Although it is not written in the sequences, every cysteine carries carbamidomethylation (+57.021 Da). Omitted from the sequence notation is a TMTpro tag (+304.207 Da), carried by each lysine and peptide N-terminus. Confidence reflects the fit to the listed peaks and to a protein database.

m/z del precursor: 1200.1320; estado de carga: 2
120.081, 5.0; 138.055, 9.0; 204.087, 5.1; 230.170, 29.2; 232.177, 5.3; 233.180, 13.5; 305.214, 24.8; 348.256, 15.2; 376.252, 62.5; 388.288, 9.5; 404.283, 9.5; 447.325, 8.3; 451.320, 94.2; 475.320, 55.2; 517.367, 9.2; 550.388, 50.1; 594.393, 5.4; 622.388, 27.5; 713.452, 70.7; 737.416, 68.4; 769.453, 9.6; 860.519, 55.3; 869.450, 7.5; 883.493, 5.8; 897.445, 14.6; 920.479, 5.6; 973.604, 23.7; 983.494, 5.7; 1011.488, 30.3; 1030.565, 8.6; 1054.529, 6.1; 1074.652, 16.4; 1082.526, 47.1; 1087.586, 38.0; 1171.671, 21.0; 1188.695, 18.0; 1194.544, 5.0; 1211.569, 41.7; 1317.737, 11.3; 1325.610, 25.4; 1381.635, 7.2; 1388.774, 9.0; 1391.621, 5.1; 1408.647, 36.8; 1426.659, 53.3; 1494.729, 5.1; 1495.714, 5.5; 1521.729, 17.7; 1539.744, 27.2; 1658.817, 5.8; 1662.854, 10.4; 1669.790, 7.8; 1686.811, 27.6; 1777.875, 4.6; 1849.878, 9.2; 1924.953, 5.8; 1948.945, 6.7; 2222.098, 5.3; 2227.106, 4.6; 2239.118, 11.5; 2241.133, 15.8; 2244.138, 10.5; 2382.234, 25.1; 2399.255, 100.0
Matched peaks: 451.320 -> y1 +K | 550.388 -> y2 +V | 713.452 -> y3 +Y | 860.519 -> y4 +F | 973.604 -> y5 +L | 1074.652 -> y6 +T | 1188.695 -> y7 +N | 1317.737 -> y8 +E | 1388.774 -> y9 +A | 1662.854 -> y11 +CN | 1777.875 -> y12 +D | 1924.953 -> y13 +F | 376.252 -> b1 +A | 475.320 -> b2 +V | 622.388 -> b3 +F | 737.416 -> b4 +D | 897.445 -> b5 +C | 1011.488 -> b6 +N | 1082.526 -> b7 +A | 1211.569 -> b8 +E | 1325.610 -> b9 +N | 1426.659 -> b10 +T | 1539.744 -> b11 +L | 1686.811 -> b12 +F | 1849.878 -> b13 +Y | 1948.945 -> b14 +V | 1171.671 -> y7-NH3 | 1194.544 -> b8-NH3 | 1408.647 -> b10-H2O | 1521.729 -> b11-H2O | 1669.790 -> b12-NH3 | 348.256 -> a1 | 447.325 -> a2 | 594.393 -> a3 | 869.450 -> a5 | 983.494 -> a6 | 1054.529 -> a7 | 1658.817 -> a12 | 2399.255 -> p | 120.081 -> imm(F) | 305.214 -> tag ion
Putative peptide: AVFDCNAENTLFYVK (0.99)
PTMs: only the fixed ones
Mass error: +0.3 ppm
Intensity explained: 82%
Cleavages seen: 14 of 14
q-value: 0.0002
Measured neutral mass: 2398.249 Da
Order taken from the database: none

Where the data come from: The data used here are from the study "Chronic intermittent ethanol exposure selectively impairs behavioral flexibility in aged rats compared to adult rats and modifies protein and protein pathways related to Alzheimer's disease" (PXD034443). The biological source of the sample is Rattus norvegicus. Sample details: material: hippocampus; time: young adult (8 weeks old at start); tmt mix: ethanol gavage and water gavage rats; fraction: 7. The protease used was trypsin. Measurements were performed with Q Exactive HF as the instrument.